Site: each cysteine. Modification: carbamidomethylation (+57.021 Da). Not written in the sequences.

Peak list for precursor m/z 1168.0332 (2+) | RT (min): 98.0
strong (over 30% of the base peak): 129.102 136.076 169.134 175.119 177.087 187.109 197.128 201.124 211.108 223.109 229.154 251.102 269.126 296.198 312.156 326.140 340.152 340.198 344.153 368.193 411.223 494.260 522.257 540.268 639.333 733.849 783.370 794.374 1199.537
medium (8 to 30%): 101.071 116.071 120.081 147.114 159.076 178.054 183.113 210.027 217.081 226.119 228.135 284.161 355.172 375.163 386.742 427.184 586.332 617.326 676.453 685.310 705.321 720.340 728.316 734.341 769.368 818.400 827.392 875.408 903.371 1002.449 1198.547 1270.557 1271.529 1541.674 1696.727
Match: EVDPVVYNMLHEDPGNVSYSA, 90%
Bonds covered: 6 of 20
Precursor neutral mass: 2334.052 Da
Stretches of unproven order: E1-V5, Y7-D13, P14-V17, S20-A21
Labelled peaks: imm Y at 136.08 | y(8) at 794.37 | y(2) at 177.09 | b(6) at 639.33 | int. VDP at 312.16 | b(5)-H2O at 522.26 | b(5) at 540.27 | int. PGN at 269.13 | int. PGNV at 368.19 | int. PVV at 296.20 | a(2) at 201.12 | y(3) at 340.15 | b(3)-H2O at 326.14 | b(2)-H2O at 211.11 | int. VDPV at 411.22 | b(13) at 1541.67 | y(15) at 1696.73 | y(4) at 427.18 | y(2)-H2O at 159.08 | y(12)-H2O at 1270.56 | b(12)-NH3 2+ at 705.32

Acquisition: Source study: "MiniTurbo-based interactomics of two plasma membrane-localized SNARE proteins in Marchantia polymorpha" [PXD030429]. The sample originates from Marchantia polymorpha. Peptides were produced with trypsin as the protease. Spectra from Q Exactive, fragmentation method HCD.